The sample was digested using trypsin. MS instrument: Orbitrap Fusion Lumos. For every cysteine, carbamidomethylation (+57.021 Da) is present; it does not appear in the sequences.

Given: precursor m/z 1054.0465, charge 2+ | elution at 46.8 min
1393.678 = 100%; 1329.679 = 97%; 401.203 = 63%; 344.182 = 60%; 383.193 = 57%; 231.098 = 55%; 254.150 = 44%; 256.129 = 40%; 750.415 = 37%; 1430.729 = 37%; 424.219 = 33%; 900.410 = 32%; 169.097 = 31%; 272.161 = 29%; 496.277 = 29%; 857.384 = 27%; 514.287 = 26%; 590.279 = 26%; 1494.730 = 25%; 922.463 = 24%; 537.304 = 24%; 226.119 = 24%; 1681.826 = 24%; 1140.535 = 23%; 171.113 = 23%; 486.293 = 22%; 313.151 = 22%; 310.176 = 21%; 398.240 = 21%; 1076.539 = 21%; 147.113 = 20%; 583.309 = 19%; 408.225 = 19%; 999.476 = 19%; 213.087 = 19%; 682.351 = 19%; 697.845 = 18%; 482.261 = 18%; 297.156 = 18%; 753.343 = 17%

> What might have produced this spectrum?
1. GITELVTPGVAM[Oxidation]GDNVLNYK	high

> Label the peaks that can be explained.
147.113 y1, 171.113 b2, 213.087 int(TE-H2O), 231.098 int(TE), 254.150 b3-H2O, 256.129 int(TPG), 272.161 b3, 310.176 y2, 344.182 int(ITE), 383.193 b4-H2O, 401.203 b4, 424.219 y3, 486.293 a5, 496.277 b5-H2O, 514.287 b5, 537.304 y4, 750.415 y6, 922.463 y8, 1076.539 y10-CH4SO, 1140.535 y10, 1329.679 y13-CH4SO, 1393.678 y13, 1430.729 y14-CH4SO, 1494.730 y14

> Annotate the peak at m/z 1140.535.
m/z 1140.535 represents y10, namely the last 10 residues (AMGDNVLNYK), charge 1+.

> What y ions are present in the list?
y1, y2, y3, y4, y6, y8, y10, y13 and y14.

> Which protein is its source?
DNA mismatch repair protein MutS (mutS, A0AAD1BGT8), residues 156 to 175.